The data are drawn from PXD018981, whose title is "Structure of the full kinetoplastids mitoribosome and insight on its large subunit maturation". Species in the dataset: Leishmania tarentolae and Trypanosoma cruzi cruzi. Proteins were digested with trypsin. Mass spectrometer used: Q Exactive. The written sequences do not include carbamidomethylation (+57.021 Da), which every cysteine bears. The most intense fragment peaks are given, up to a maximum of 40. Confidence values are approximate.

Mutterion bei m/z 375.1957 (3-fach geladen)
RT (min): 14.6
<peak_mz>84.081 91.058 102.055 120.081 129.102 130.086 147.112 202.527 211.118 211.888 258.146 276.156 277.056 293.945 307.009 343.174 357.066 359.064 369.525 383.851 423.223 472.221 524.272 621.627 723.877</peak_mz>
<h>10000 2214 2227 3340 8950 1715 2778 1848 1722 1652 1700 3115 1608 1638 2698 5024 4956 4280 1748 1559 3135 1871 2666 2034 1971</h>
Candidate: ARDEKTFEK, 99%
Modifications: none
Theoretical neutral mass: 1122.5669 Da
Precursor error: -1.5 ppm
Cleavages seen: 6 of 8
Protein match: Mitochondrial SSU ribosomal protein (ECC02_002768, A0A7J6YC73)
Location: 61-69
Taxon: Trypanosoma cruzi
Order not shown by the fragments: A1-D3
Interpreted peaks: 147.11: y1, 276.16: y2, 423.22: y3, 524.27: y4, 343.17: b3, 472.22: b4, 129.10: y1-H2O, 130.09: y1-NH3, 258.15: y2-H2O, 211.12: b2-NH3, 369.53: p-NH3+++, 84.08: K-NH3 immonium, 102.06: E immonium, 120.08: F immonium